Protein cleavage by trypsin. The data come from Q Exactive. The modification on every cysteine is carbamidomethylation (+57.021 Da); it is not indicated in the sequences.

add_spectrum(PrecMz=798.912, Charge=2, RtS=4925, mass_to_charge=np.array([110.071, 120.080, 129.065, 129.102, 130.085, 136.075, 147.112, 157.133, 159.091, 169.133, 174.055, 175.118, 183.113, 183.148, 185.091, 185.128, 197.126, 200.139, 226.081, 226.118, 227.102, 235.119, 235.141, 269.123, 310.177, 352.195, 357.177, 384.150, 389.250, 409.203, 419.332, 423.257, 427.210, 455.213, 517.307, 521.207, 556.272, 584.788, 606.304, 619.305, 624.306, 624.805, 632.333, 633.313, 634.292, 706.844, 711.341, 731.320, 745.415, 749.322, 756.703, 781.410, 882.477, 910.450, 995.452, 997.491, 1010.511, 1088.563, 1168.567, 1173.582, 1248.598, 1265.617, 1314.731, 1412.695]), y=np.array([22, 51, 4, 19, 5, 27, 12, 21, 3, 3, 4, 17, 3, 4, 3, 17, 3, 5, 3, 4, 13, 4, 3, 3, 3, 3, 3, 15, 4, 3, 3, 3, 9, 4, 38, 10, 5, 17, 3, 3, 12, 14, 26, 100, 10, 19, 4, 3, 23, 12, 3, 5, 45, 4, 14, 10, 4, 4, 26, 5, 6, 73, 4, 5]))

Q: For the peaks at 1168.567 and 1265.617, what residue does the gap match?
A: With a residue mass of 97.053, proline (P) matches the gap of 97.050.

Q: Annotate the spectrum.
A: {"y11^2+": 633.313, "y11": 1265.617, "immonium F": 120.080, "y7": 882.477, "y4": 517.307, "y10": 1168.567, "y5": 632.333, "y6": 745.415, "immonium H": 110.071, "a2": 157.133, "y12^2+": 706.844, "y1": 175.118, "y10^2+": 584.788, "b2": 185.128, "PGND internal": 384.150, "y11-NH3^2+": 624.805, "y11-H2O^2+": 624.306, "PGNDH internal": 521.207, "PGNDHI internal": 634.292, "y11-NH3": 1248.598, "y9^2+": 556.272, "y12": 1412.695, "y3": 389.250, "PGN internal": 269.123, "IDQ internal": 357.177}

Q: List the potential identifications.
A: ALFPGNDHIDQLTR
Reliability: 99%

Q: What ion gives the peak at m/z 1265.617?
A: Assignment for m/z 1265.617: y11, i.e. the last 11 residues (PGNDHIDQLTR), charge 1+.

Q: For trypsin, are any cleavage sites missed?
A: Missed sites: 0.

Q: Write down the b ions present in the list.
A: b2.

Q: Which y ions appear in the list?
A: y1, y3, y4, y5, y6, y7, y9, y10, y11 and y12.